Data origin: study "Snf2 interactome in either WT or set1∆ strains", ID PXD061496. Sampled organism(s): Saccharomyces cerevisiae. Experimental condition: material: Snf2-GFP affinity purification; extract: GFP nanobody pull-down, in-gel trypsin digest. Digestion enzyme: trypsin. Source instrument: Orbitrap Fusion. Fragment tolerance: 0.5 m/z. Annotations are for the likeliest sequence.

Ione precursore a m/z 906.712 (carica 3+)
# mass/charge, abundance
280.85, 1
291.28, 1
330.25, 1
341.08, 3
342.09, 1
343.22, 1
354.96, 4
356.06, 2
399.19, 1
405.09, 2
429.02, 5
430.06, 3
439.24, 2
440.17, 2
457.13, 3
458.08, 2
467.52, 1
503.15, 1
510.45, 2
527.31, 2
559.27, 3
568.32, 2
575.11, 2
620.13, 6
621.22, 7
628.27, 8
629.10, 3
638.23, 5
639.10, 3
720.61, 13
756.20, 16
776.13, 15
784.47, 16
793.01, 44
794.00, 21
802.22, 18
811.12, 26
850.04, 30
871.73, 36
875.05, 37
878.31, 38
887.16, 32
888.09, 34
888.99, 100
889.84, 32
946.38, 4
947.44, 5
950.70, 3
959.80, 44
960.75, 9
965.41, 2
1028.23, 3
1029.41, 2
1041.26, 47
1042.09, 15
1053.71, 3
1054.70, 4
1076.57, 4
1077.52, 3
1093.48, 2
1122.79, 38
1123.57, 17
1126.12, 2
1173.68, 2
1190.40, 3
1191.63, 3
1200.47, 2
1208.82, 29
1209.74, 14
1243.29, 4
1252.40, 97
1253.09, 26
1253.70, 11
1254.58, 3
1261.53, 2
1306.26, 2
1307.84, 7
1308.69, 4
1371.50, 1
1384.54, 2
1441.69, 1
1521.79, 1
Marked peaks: 527.31 (y(4)), 628.27 (y(5)), 720.61 (y(12)^2), 756.20 (y(13)^2), 878.31 (y(15)^2), 959.80 (y(16)^2), 1041.26 (y(17)^2), 1122.79 (y(18)^2), 1208.82 (y(19)^2), 1252.40 (y(20)^2), 638.23 (b(5)), 1093.48 (b(8)), 457.13 (b(4)-H2O), 620.13 (b(5)-H2O), 621.22 (b(5)-NH3), 784.47 (b(6)-NH3), 946.38 (b(7)-H2O), 947.44 (b(7)-NH3), 1190.40 (b(9)-H2O), 629.10 (y(5) 13C), 639.10 (b(5) 13C)
Candidates, best first:
1) NTSD[+57.0215]YYYEDAGSNQYYVTQHDK (tentative, 45%)
2) [+57.0215]-NTSDYYYEDAGSNQYYVTQHDK (speculative, 25%)
Too few site-determining ions to place the modification firmly.
Neutral mass: 2717.114 Da